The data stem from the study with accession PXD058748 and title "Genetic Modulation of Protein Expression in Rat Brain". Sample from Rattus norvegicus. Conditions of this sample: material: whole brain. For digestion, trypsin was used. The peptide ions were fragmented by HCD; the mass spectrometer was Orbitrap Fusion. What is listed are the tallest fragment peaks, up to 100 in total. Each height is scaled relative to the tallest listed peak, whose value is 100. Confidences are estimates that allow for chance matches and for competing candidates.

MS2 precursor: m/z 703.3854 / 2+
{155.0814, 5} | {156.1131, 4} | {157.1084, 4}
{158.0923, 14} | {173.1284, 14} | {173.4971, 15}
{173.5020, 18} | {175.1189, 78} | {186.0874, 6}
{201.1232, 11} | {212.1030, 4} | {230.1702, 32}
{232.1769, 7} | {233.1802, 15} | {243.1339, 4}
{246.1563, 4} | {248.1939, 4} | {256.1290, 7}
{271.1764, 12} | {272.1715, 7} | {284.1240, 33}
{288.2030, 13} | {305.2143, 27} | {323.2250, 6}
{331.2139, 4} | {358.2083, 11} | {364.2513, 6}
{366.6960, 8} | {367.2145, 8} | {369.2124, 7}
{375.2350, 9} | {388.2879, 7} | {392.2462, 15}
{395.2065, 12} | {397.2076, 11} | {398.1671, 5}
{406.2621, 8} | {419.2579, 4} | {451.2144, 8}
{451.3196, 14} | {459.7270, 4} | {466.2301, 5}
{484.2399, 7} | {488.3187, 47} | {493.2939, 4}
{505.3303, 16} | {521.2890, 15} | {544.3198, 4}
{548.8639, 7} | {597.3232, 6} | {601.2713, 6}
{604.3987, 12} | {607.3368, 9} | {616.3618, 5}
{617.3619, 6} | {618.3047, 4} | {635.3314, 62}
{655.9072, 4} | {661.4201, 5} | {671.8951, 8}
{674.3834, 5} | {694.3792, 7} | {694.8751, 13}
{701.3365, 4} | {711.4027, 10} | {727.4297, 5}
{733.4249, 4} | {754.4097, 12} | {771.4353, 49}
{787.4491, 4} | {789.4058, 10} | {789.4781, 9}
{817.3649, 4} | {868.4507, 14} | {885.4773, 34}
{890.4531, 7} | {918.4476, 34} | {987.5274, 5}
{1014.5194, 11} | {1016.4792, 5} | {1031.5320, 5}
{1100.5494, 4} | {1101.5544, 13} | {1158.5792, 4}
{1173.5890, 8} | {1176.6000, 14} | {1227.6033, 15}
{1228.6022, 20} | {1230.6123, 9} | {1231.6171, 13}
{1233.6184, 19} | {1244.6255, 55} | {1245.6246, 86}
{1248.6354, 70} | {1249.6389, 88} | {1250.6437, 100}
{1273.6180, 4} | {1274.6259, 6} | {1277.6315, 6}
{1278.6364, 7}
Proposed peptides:
  [TMTpro]-SENPGEISLR - 99%
Elemental formula: C53[13C]7H101N15[15N]2O21
Calculated monoisotopic mass: 1404.7533 Da
Matched intensity: 40%
Bonds covered: 9 of 9
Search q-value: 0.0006
Organism: Rattus norvegicus
Peak assignments: y1 at 175.1189, b3 at 635.3314, y7 at 771.4353, y4 at 488.3187, b6 at 918.4476, y8 at 885.4773, internal PGE at 284.1240, cleaved tag at 305.2143, b1 at 392.2462, b2 at 521.2890, y8-NH3 at 868.4507, y1-NH3 at 158.0923, precursor-NH3²⁺ at 694.8751, y2 at 288.2030, y7-NH3 at 754.4097, y2-NH3 at 271.1764, y9 at 1014.5194, internal PGEI at 397.2076, y3-NH3 at 358.2083, b5 at 789.4058, a3 at 607.3368, y3 at 375.2350, a6 at 890.4531, precursor-H2O²⁺ at 694.3792, internal PGEIS at 484.2399, y5 at 617.3619, a1 at 364.2513, internal PGEISL at 597.3232, y6 at 674.3834, internal ENPG at 398.1671, b7 at 1031.5320, a2 at 493.2939, b3-NH3 at 618.3047, b8-H2O at 1100.5494, y1-H2O at 157.1084